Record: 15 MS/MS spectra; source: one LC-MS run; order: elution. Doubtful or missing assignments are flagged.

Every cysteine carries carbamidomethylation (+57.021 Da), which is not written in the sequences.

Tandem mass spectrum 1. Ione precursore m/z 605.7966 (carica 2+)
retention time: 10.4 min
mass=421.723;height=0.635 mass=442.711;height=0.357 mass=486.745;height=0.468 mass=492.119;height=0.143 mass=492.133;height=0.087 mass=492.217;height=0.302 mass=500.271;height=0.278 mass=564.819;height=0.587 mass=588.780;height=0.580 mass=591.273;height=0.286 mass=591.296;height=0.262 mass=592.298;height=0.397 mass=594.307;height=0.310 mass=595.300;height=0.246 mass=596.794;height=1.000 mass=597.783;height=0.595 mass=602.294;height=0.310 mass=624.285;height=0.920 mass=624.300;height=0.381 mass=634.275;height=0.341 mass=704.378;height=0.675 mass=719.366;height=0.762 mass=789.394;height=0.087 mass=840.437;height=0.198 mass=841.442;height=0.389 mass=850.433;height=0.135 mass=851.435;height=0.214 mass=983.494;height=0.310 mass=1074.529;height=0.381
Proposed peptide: HTMHIVNCAK
Estimated confidence: high
Next best: -
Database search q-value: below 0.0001
Peak labels:
ion	m/z
y8^2	486.745
y4	492.217
y5	591.296
p-18^2	596.794
b5-18	602.294
y6	704.378
b6	719.366
y7	841.442

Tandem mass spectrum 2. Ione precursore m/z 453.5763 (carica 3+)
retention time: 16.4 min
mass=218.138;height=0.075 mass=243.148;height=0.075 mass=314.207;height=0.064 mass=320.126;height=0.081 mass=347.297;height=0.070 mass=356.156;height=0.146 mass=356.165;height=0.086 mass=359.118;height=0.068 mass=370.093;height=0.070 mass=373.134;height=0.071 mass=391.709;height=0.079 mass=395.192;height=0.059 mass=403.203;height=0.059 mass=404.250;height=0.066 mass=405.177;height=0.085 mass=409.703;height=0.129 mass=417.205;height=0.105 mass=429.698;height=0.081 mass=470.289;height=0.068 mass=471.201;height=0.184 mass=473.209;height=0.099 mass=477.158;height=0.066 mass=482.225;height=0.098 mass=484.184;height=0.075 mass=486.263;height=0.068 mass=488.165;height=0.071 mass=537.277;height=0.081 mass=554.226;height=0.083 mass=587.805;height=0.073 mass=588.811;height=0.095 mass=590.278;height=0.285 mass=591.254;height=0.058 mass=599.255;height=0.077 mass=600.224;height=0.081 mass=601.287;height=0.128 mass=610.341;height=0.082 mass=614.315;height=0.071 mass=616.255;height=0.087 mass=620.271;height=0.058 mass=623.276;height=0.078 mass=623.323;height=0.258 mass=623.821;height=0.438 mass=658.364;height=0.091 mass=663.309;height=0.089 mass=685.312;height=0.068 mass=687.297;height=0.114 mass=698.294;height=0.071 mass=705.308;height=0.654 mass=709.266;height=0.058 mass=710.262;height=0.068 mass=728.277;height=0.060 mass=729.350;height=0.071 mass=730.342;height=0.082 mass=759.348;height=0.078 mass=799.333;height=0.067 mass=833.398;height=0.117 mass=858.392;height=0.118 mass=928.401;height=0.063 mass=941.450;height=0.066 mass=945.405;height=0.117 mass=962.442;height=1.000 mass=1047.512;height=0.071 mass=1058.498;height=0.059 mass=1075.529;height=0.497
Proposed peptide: IAVIEKDNEEAK
Estimated confidence: high
Next best: -
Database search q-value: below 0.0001
Peak labels:
ion	m/z
int. DNE	359.118
int. NEE	373.134
y7^2	417.205
y8-17^2	473.209
int. DNEE	488.165
y10^2	587.805
y5	590.278
y11-18^2	614.315
y11^2	623.323
y6-18	687.297
y6	705.308
y7	833.398
y8-17	945.405
y8	962.442
y9-17	1058.498
y9	1075.529

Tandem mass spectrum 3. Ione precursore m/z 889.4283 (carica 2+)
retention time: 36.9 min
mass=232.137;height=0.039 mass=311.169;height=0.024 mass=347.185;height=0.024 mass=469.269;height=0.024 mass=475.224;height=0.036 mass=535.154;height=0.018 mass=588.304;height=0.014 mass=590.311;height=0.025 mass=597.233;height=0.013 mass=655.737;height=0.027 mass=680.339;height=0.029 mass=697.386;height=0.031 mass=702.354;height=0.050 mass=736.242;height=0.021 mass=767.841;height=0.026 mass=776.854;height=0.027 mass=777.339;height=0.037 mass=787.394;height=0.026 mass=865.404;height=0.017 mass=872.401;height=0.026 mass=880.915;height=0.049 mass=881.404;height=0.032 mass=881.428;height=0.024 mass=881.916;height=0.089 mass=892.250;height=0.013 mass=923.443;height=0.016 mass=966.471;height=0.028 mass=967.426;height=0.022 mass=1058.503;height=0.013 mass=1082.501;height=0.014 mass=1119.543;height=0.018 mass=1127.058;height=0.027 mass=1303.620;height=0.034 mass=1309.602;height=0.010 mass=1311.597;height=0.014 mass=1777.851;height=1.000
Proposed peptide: LIGGQNNDTYNIENGR
Estimated confidence: fairly high
Next best: -
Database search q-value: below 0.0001
Peak labels:
ion	m/z
y2	232.137
b5	469.269
y4	475.224
y5	588.304
b7-17	680.339
y6	702.354
y14-17^2	767.841
y7	865.404
p-17^2	880.915
y8	966.471
b10-18	1058.503
b12	1303.620
y11	1309.602

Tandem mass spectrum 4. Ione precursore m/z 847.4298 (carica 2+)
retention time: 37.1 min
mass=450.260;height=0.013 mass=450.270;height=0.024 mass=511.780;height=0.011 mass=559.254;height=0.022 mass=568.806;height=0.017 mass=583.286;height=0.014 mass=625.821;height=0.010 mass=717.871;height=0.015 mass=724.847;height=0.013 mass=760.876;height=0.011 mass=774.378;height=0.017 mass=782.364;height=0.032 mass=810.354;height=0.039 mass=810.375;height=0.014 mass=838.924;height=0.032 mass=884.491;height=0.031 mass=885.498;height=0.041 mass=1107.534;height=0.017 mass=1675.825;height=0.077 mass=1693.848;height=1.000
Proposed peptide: VCLADNHPVTHFGVK
Estimated confidence: high
Next best: -
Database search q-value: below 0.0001
Peak labels:
ion	m/z
y4	450.270
b5	559.254
y11^2	625.821
y13^2	717.871
b13^2	724.847
b14^2	774.378
a7	782.364
b7	810.354
p-17^2	838.924
y8	884.491
b10	1107.534
p	1693.848

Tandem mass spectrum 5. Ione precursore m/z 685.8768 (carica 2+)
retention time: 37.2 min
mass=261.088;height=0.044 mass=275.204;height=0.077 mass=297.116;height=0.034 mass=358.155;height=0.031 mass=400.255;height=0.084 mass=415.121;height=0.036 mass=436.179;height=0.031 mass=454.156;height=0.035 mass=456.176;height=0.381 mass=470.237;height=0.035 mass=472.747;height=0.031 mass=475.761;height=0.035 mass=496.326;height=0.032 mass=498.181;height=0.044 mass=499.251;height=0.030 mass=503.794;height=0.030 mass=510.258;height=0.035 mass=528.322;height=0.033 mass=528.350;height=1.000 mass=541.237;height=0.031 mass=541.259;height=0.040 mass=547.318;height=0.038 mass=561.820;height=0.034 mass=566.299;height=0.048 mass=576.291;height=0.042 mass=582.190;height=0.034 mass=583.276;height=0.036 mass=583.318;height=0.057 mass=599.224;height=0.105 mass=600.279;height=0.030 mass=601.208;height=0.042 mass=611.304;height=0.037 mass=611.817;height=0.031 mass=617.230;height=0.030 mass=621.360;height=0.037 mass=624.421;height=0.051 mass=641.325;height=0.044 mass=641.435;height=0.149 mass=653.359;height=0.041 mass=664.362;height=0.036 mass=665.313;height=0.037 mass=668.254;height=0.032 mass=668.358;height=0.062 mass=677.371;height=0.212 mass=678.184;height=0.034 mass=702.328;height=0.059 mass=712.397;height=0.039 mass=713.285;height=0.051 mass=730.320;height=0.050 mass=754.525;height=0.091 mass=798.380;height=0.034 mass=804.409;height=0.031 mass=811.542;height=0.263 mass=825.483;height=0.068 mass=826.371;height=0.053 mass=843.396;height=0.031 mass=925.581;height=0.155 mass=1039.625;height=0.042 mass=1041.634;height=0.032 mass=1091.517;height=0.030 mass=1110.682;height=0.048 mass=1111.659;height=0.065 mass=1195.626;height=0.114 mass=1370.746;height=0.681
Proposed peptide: EMANNGLIPGVKK
Estimated confidence: high
Next best: -
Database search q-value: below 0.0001
Peak labels:
ion	m/z
b2	261.088
y2	275.204
y5	528.350
y11-17^2	547.318
b6-18	599.224
b6	617.230
y12^2	621.360
y6	641.435
p-17^2	677.371
a7	702.328
b7-17	713.285
b7	730.320
y7	754.525
y8	811.542
b8-17	826.371
b8	843.396
y9	925.581
y10	1039.625
y11	1110.682
p	1370.746

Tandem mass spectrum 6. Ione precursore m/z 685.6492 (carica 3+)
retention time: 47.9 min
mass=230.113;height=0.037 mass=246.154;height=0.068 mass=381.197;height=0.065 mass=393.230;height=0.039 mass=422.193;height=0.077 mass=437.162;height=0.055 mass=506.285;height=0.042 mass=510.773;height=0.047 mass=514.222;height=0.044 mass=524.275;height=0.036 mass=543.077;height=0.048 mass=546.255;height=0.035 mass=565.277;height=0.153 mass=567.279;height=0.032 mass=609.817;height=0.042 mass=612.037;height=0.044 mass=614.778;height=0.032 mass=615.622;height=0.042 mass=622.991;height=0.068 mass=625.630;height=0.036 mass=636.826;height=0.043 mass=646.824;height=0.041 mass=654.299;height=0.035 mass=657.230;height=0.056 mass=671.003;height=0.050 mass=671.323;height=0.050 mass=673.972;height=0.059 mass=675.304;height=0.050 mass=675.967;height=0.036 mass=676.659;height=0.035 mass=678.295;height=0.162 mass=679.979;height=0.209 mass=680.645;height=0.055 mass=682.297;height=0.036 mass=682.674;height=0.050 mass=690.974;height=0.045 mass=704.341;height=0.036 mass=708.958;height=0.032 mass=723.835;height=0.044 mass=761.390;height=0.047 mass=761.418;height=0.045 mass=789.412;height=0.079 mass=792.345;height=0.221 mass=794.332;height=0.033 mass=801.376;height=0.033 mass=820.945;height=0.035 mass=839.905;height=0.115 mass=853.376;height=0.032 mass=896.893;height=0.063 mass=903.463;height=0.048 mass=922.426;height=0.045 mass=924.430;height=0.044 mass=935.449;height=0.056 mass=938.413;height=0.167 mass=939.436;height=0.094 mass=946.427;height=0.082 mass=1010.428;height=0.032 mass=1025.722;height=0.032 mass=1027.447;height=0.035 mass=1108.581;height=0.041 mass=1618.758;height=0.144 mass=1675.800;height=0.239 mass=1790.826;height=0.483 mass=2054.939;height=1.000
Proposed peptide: YTDGPNDFNRNPVGFDAR
Estimated confidence: high
Next best: -
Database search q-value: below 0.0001
Peak labels:
ion	m/z
y2	246.154
y7^2	381.197
b4	437.162
y5	565.277
y11^2	646.824
p-17^3	679.979
y12^2	704.341
y7	761.390
y14-17^2	801.376
b16-17^2	896.893
y17^2	946.427
y14	1618.758
y15	1675.800
y16	1790.826

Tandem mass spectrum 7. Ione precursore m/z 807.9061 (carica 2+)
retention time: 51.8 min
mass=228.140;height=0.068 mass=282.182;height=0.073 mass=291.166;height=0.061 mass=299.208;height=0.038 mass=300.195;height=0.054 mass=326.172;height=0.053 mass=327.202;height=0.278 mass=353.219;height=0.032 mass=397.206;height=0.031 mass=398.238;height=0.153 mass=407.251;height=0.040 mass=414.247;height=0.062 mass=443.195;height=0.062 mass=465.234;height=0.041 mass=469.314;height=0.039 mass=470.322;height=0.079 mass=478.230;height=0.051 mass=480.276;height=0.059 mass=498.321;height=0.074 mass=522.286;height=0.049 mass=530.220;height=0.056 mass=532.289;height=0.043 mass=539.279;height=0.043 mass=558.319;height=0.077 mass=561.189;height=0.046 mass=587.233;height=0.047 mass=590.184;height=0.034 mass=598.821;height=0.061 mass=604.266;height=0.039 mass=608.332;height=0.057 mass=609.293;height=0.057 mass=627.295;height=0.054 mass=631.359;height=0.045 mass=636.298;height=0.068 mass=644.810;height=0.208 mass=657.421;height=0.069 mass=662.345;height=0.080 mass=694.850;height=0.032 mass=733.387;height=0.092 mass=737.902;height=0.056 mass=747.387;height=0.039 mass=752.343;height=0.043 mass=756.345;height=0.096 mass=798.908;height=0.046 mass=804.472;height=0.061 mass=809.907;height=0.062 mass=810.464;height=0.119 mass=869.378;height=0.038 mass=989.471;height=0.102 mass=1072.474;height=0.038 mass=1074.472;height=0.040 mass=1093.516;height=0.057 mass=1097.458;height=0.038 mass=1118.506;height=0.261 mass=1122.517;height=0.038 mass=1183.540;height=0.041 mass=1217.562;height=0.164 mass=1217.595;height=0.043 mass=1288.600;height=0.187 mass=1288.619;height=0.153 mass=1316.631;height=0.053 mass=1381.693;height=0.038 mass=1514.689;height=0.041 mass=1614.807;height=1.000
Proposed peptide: LNVAVEQDDHSFLK
Estimated confidence: fairly high
Next best: -
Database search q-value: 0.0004
Peak labels:
ion	m/z
a3	299.208
b3	327.202
b4	398.238
b5-17	480.276
b6-18	608.332
y10^2	609.293
y5	631.359
y11-17^2	636.298
y11^2	644.810
p-18^2	798.908
y8	989.471
y9	1118.506
y10	1217.595
y11	1288.619
p	1614.807

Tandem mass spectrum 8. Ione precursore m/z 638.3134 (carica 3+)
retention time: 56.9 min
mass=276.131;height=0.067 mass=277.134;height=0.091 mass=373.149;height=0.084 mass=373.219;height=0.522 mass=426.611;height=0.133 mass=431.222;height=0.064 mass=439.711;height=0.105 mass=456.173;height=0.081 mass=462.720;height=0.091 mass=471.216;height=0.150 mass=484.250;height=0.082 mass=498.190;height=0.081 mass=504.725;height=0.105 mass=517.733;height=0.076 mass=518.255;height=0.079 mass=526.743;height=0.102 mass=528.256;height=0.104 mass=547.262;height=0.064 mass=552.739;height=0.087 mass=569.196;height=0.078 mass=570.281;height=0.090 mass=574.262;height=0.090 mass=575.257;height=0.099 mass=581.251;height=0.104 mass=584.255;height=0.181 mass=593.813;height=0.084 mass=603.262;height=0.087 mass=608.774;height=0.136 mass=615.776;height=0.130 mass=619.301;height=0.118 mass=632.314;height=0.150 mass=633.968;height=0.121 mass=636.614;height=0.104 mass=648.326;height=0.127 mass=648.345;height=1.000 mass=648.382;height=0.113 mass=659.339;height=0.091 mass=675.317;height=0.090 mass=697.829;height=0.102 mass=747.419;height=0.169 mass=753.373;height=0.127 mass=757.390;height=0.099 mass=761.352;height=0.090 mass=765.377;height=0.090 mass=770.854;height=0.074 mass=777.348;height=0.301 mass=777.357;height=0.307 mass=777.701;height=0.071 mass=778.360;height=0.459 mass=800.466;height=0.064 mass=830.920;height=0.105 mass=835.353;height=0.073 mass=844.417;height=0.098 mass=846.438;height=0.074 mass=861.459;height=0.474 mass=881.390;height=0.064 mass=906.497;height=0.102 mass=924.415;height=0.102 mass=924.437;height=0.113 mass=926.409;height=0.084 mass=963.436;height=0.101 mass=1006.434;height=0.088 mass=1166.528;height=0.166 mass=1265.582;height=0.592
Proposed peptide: FRENETFQNVFQPTR
Estimated confidence: high
Next best: -
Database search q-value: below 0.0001
Peak labels:
ion	m/z
y3	373.219
b7^2	462.720
y4-17	484.250
b8-18^2	517.733
b8^2	526.743
b4	547.262
b9-17^2	575.257
p-18^3	632.314
y5	648.345
y11-17^2	675.317
b11-18^2	697.829
y6	747.419
b12^2	770.854
b6	777.348
y7-17	844.417
y7	861.459
b7	924.415
b9	1166.528
b10	1265.582

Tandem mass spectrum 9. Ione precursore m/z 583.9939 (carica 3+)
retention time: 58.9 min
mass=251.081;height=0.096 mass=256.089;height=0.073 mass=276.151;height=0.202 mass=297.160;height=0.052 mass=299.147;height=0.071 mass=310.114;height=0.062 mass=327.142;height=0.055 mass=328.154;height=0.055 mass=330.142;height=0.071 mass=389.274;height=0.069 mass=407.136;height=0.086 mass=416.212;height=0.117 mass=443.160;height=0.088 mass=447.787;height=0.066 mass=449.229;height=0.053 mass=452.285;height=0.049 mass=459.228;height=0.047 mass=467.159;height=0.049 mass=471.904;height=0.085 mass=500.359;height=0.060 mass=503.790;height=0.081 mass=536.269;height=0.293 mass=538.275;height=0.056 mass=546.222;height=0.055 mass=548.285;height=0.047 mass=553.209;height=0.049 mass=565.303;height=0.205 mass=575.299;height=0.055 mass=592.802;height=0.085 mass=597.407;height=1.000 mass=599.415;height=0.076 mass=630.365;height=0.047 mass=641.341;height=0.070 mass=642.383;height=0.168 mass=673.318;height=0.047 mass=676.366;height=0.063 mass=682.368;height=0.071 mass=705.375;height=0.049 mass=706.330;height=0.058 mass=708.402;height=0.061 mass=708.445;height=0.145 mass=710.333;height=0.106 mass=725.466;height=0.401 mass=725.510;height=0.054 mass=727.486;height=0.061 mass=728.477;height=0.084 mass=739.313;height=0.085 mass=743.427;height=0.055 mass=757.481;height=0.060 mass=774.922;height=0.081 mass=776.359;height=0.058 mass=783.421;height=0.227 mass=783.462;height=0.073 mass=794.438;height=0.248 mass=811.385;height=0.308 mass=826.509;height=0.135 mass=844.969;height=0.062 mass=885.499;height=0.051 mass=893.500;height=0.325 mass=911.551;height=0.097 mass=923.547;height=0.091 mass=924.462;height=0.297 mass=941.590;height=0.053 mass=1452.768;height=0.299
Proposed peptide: ALLTADKIITSSPYEK
Estimated confidence: high
Next best: -
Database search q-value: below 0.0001
Peak labels:
ion	m/z
y2	276.151
int. TADK	416.212
b5-18	452.285
y4	536.269
y12^2	676.366
y6	710.333
y14-17^2	774.922
y14^2	783.421
y7	811.385
b8	826.509
y8	924.462
y13	1452.768

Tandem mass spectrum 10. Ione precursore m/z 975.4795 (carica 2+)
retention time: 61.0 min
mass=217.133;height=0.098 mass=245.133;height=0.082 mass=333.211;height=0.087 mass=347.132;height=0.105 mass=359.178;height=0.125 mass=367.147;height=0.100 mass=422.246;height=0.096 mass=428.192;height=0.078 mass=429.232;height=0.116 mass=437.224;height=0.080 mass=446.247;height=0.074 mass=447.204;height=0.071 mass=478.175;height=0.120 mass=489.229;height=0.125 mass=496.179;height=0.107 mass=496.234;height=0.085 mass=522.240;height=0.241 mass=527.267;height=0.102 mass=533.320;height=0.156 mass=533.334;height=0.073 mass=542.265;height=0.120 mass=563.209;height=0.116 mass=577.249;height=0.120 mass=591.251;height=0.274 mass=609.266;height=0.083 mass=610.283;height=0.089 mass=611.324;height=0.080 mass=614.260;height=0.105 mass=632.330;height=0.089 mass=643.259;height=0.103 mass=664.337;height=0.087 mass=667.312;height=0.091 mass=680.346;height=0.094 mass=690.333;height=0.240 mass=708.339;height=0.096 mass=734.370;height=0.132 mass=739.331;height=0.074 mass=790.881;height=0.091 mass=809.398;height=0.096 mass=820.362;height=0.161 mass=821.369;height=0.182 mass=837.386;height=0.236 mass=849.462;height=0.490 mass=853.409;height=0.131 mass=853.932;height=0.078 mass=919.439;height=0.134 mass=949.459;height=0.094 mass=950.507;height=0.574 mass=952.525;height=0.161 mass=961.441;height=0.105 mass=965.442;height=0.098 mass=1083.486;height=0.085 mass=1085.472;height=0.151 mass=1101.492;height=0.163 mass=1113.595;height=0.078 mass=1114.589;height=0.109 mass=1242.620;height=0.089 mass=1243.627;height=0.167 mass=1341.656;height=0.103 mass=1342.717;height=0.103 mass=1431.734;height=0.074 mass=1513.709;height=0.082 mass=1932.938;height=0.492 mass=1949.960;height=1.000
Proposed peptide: LMNYSVEYTGTGTLSSVK
Estimated confidence: high
Next best: -
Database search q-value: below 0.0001
Peak labels:
ion	m/z
a2	217.133
b2	245.133
y3	333.211
b3	359.178
b4	522.240
y5	533.334
b5-18	591.251
b5	609.266
a6	680.346
b6-18	690.333
b6	708.339
b7-17	820.362
b7	837.386
y9	849.462
y16^2	853.409
y10	950.507
b9-18	1083.486
b9	1101.492
y11	1113.595
y12	1242.620
b14-17	1513.709
p	1949.960

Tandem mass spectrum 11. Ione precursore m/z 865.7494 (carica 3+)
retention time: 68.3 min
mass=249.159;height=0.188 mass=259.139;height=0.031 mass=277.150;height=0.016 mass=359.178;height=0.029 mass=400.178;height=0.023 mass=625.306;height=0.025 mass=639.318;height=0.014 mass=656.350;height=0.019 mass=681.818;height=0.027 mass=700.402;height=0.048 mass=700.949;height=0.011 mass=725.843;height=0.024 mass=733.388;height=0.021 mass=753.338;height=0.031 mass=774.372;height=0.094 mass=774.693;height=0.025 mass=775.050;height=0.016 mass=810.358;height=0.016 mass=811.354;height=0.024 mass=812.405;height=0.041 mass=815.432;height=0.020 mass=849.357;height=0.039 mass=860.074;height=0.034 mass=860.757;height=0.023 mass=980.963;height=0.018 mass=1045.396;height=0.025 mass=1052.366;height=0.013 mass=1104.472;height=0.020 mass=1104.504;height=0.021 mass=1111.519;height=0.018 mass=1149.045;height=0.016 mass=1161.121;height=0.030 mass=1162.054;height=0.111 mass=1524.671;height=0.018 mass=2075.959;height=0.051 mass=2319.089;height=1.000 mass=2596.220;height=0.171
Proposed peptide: YIPFNGLNSDIKEECDPDVITR
Estimated confidence: fairly high
Next best: -
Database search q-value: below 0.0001
Peak labels:
ion	m/z
a2	249.159
b2-18	259.139
b2	277.150
y6	700.402
y7	815.432
p-17^3	860.074
y17^2	980.963
y9	1104.504
y19^2	1111.519
y20	2319.089

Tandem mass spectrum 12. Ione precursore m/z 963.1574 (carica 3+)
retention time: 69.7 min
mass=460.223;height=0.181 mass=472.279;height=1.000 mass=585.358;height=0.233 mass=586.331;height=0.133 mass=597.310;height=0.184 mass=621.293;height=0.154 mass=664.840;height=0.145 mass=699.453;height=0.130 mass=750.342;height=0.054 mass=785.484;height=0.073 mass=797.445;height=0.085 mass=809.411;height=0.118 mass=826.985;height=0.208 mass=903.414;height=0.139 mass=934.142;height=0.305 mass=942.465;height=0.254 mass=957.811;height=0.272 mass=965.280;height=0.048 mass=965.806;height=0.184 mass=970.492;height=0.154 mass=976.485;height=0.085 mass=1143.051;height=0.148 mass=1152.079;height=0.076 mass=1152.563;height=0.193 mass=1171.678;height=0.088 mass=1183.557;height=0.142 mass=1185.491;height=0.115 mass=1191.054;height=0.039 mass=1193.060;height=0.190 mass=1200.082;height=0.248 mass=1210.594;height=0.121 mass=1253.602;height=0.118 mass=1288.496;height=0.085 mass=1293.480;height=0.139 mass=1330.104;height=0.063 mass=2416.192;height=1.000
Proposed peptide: RVTEVYNNNNGIDNNSLGQSIIPDLK
Estimated confidence: low
Next best: -
Peak labels:
ion	m/z
y4	472.279
y5	585.358
y7	785.484
b8	976.485
b21-18^2	1143.051
y21^2	1152.079
b22-17^2	1200.082
b22	2416.192

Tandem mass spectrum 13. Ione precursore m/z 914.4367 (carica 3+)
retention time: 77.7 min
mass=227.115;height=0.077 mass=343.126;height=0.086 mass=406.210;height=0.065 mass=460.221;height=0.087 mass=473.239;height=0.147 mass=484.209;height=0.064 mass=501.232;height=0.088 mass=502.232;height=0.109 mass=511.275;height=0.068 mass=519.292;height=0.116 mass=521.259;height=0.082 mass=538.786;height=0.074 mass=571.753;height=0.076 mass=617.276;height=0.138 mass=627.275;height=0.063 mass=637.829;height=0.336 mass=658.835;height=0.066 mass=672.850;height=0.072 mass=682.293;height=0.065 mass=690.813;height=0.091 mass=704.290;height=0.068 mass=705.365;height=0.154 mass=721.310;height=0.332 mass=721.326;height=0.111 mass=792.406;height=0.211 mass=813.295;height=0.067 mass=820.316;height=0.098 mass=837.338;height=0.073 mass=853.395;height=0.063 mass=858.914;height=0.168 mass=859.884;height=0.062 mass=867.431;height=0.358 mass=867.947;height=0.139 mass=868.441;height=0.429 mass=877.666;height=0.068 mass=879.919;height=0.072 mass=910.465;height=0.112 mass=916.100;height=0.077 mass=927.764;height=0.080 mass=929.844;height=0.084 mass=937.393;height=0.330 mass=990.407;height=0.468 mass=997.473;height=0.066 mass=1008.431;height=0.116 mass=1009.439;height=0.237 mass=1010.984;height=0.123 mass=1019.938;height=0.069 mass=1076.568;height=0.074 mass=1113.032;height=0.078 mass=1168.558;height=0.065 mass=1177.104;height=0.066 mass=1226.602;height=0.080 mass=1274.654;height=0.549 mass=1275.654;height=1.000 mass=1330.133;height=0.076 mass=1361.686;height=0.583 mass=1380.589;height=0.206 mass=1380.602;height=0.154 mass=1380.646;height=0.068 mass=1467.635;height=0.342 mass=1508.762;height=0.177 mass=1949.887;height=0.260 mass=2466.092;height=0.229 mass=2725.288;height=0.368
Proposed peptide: TDGNLGYDTAPQFSPTGNLSWLQMK
Estimated confidence: high
Next best: -
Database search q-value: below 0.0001
Peak labels:
ion	m/z
y3	406.210
int. PQFS	460.221
b5-17	484.209
b5	501.232
y4	519.292
y9^2	538.786
y11^2	637.829
b7-17	704.290
y5	705.365
b7	721.310
y6	792.406
y15-17^2	858.914
y15^2	867.431
b9	937.393
b10-18	990.407
b10	1008.431
y18^2	1010.984
y9	1076.568
y21-18^2	1168.558
y11	1274.654
y12	1361.686
b13	1380.602
b14	1467.635
y13	1508.762
b19	1949.887

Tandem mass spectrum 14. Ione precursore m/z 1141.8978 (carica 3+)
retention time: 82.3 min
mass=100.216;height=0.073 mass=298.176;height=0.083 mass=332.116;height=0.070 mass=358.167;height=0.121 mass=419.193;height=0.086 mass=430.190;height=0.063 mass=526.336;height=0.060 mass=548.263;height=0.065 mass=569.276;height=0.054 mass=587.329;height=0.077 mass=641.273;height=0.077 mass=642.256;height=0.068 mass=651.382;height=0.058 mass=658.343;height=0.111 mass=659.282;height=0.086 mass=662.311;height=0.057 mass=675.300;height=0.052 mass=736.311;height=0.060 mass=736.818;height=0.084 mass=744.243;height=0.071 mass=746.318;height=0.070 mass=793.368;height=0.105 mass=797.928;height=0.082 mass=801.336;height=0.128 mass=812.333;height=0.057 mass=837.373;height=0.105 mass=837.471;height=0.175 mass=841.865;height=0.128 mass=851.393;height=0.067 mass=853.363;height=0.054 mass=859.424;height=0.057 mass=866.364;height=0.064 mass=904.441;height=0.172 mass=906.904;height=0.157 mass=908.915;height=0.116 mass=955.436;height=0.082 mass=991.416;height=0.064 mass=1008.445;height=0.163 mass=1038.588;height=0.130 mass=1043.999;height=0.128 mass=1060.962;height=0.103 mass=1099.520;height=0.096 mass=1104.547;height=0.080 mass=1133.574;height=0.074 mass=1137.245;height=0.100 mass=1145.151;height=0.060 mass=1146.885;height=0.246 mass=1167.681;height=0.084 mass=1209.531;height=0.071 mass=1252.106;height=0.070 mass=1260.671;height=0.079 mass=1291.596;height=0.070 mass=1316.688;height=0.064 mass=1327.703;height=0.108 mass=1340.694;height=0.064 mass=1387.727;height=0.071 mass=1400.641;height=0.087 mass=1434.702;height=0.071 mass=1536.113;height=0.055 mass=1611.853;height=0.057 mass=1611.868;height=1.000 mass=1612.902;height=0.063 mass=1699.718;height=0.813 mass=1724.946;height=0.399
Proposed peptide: DNVGCISYVSNDFEVIPVTPLTVELNTDNAK
Estimated confidence: fairly high
Next best: -
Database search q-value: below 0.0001
Peak labels:
ion	m/z
int. PVT	298.176
y4-17	430.190
y5	548.263
b6-18	641.273
b6-17	642.256
b6	659.282
y6	662.311
b7	746.318
y15-17^2	797.928
y8	904.441
b9-17	991.416
b9	1008.445
y10	1104.547
b11	1209.531
y15	1611.853
b15	1699.718
y16	1724.946

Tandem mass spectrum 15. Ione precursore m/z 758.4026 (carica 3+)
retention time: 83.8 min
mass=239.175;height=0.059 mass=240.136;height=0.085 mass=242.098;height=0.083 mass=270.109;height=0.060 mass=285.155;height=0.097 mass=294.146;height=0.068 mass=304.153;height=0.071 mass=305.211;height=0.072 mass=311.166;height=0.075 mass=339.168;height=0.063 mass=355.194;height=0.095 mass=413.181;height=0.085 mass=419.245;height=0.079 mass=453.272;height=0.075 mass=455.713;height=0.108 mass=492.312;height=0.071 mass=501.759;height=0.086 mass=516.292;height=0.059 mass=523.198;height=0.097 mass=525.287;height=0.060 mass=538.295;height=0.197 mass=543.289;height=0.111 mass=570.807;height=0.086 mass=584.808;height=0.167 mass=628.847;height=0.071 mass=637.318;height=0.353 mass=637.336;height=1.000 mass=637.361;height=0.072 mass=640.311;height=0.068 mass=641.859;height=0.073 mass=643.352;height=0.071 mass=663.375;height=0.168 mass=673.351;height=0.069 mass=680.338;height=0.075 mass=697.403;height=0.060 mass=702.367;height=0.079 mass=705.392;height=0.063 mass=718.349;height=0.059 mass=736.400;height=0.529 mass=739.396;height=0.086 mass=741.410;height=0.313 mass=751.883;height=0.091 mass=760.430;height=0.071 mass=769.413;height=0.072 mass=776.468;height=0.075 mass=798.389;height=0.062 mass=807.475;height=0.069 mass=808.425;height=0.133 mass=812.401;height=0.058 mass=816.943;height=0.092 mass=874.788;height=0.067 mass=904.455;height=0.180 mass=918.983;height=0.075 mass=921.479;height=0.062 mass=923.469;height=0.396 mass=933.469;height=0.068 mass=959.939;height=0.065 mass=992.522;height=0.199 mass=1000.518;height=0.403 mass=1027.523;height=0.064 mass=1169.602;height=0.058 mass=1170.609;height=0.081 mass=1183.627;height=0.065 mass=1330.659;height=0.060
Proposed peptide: GLGETALVGMAPAIANAVFNATGK
Estimated confidence: fairly high
Next best: -
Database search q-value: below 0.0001
Peak labels:
ion	m/z
int. APA	240.136
int. NAV	285.155
b4-18	339.168
y13-17^2	628.847
y6	637.336
y13^2	637.361
y7	736.400
y23^3	739.396
b8	741.410
y9-17	904.455
y9	921.479
y10	992.522
b11	1000.518

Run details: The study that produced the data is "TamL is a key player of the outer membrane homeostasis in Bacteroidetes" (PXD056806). Sample source (organism): Flavobacterium johnsoniae. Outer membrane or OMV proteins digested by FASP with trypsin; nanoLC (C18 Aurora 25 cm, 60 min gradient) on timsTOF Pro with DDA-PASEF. Recorded for this sample: medium: CYE medium. The enzyme used for digestion was trypsin. Measured on timsTOF Pro.